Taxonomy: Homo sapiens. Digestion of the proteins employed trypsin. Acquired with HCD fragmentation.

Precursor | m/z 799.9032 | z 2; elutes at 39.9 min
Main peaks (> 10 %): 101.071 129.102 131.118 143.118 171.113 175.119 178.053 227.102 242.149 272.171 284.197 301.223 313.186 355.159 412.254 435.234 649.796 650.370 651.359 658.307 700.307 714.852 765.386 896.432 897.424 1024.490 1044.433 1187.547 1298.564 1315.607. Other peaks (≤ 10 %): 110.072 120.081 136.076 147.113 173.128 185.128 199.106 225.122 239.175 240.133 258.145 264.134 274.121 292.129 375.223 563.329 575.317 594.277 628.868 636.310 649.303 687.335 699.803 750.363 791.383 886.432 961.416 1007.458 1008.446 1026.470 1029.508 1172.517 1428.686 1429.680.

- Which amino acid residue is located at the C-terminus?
  R = arginine.

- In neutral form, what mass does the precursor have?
  1597.792 Da, found by subtracting 1.00728 from the m/z and multiplying the difference by 2.

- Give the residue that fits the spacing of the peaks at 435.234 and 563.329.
  The residue mass of lysine (K) is 128.095, which matches the gap of 128.095.

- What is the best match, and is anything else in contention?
  - VALQYQMDSKYPR	0.99

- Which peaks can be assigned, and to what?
  Q immonium = 101.071, Y immonium = 136.076, a2 = 143.118, b2 = 171.113, y1 = 175.119, int AL = 185.128, int LQ = 242.149, int QY-28 = 264.134, y2 = 272.171, b3 = 284.197, int QY = 292.129, int ALQ = 313.186, b4 = 412.254, y3 = 435.234, y4 = 563.329, b5 = 575.317, y9^2 = 594.277, y10-18^2 = 649.303, y10-17^2 = 649.796, y10^2 = 658.307, y11^2 = 714.852, y12^2 = 750.363, y6 = 765.386, p-17^2 = 791.383, y7 = 896.432, y8-17 = 1007.458, y8 = 1024.490, y9 = 1187.547, y10 = 1315.607, y11 = 1428.686, y11+i = 1429.680

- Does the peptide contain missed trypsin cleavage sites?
  It contains 1, located after K10.

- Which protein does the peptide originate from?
  Izumo sperm-egg fusion protein 2 (IZUMO2, Q6UXV1), residues 172 to 184.

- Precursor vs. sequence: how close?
  Referenced to the computed m/z of 799.9034, the error is -0.3 ppm.

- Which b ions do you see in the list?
  b2, b3, b4 and b5.